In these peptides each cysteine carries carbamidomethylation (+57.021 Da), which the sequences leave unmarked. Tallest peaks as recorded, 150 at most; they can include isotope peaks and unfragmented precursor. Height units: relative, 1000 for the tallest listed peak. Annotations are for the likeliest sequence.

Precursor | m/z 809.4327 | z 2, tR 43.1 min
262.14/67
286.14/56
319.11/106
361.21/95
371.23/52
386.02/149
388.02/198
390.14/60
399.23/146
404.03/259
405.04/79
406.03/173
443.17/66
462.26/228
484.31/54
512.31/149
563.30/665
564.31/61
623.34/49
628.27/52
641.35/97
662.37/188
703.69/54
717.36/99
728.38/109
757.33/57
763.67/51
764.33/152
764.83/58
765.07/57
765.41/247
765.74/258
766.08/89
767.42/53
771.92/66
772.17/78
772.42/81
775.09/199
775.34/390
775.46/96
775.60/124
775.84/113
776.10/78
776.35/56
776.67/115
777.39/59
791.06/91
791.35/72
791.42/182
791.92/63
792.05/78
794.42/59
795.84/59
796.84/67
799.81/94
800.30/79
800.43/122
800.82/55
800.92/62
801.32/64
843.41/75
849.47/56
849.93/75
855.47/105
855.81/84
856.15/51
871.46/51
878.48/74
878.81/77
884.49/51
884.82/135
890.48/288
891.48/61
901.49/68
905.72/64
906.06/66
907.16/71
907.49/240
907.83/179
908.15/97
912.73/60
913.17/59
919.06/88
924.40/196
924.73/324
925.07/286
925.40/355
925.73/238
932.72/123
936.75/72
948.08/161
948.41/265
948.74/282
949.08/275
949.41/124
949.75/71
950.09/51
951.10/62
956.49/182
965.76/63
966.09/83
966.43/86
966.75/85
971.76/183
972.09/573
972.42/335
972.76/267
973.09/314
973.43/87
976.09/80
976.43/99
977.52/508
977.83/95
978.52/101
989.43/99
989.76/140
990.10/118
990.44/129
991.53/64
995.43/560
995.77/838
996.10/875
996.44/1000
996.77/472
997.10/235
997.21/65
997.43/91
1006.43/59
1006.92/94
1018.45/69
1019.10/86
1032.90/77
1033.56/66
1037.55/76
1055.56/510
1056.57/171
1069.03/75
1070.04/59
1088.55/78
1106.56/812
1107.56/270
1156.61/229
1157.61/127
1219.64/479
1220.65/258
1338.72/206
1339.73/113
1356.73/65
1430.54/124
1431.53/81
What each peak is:
262.14  y2
361.21  y3
462.26  y4
563.30  y5
662.37  y6
775.46  y7
890.48  y8
977.52  y9
1106.56  y10
1219.64  y11
286.14  b3
399.23  b4
512.31  b5
641.35  b6
728.38  b7
843.41  b8
956.49  b9
1055.56  b10
1156.61  b11
1356.73  b13
1088.55  y10-H2O
771.92  y14-H2O 2+
623.34  b6-H2O
1037.55  b10-H2O
1338.72  b13-H2O
371.23  a4
484.31  a5
800.43  precursor-H2O 2+
564.31  y5 M+1
772.42  y14-H2O 2+ M+1
891.48  y8 M+1
978.52  y9 M+1
1056.57  b10 M+1
1107.56  y10 M+1
1157.61  b11 M+1
1220.65  y11 M+1
1339.73  b13-H2O M+1
Assignment: GIDIIESDLVTTVDK
Estimated probability: 0.99
Modified residues: none
Formula: C70H120N16O27
Precursor error: -0.0 ppm
Bond coverage: 11 of 14
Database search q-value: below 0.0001
Order not shown by the fragments: G1-D3, D14-K15

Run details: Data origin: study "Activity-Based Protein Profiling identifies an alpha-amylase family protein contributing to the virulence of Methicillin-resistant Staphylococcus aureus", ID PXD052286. The sample was sourced from Staphylococcus aureus. Sample conditions: strain: USA300 JE2; material: cells; medium: tryptic soy agar with 100 mM MgCl2; time: 24 h growth; extract: streptavidin enrichment of probe-labelled proteins. The protein sample was treated with trypsin for digestion. These are CID spectra acquired on LTQ Orbitrap.